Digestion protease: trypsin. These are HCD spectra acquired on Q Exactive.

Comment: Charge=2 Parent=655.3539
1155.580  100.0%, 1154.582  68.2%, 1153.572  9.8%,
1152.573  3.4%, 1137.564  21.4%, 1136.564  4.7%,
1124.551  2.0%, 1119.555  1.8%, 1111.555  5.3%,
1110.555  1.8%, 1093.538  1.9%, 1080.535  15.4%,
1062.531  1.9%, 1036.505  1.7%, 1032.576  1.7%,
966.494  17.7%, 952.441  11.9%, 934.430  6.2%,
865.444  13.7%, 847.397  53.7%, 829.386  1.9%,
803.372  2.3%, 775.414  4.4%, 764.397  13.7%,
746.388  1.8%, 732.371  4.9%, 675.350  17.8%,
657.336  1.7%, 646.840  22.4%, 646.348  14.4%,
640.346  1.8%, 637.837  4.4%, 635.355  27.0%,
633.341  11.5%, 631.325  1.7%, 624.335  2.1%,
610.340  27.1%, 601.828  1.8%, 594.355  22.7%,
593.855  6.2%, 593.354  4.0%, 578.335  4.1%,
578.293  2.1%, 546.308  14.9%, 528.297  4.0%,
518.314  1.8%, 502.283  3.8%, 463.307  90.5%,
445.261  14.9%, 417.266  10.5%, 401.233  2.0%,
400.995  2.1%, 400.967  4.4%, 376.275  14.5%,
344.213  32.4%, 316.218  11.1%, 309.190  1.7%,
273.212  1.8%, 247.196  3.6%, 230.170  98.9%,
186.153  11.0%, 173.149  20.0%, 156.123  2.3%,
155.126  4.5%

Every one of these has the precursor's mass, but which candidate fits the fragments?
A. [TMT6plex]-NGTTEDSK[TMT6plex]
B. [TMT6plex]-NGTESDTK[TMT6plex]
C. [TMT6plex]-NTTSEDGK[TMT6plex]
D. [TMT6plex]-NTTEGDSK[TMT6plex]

Answer: D ([TMT6plex]-NTTEGDSK[TMT6plex]).

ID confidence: secure, 99%
Ions assigned:
376.275: y1
463.307: y2
578.335: y3
635.355: y4
764.397: y5
865.444: y6
966.494: y7
344.213: b1
445.261: b2
546.308: b3
675.350: b4
732.371: b5
847.397: b6
934.430: b7
746.388: y5-H2O
528.297: b3-H2O
657.336: b4-H2O
829.386: b6-H2O
316.218: a1
417.266: a2
518.314: a3
646.348: precursor-H2O++
646.840: precursor-NH3++
230.170: tag ion